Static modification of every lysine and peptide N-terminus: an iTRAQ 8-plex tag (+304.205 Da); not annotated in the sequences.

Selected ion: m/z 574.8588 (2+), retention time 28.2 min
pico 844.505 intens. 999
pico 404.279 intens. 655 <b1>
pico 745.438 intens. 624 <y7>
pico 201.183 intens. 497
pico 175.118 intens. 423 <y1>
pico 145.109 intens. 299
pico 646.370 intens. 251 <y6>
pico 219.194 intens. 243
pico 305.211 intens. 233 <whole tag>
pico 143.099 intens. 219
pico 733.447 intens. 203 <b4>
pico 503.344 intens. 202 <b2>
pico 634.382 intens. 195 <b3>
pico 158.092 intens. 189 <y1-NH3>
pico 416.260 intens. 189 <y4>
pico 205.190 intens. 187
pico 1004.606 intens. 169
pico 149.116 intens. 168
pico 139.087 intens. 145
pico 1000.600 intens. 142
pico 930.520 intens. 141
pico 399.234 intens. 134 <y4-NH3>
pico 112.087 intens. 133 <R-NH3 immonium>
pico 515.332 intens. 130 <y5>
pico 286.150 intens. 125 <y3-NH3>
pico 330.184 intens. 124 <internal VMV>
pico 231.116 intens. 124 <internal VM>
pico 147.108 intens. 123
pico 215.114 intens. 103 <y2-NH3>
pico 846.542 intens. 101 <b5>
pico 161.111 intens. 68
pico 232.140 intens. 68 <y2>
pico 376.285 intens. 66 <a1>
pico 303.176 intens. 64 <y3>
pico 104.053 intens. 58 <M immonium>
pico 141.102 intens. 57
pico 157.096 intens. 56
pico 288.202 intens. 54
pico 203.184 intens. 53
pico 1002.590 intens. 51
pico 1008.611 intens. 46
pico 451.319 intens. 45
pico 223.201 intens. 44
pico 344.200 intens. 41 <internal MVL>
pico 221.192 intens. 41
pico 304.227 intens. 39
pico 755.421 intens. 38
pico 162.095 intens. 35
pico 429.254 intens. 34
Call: VVMVLAGR
Match confidence: high
Modifications: only the fixed ones
Precursor mass error: -2.0 ppm
Intensity explained: 53%
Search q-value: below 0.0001
Source protein: 60S ribosomal protein L27 (A0A3Q1FGU9)
Organism: Acanthochromis polyacanthus
Neutral mass: 1147.703 Da
Order not shown by the fragments: none

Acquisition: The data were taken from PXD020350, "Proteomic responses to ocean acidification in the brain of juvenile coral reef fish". Organism: Acanthochromis polyacanthus. Protein digestion was performed with trypsin. Instrument for these spectra: Q Exactive HF.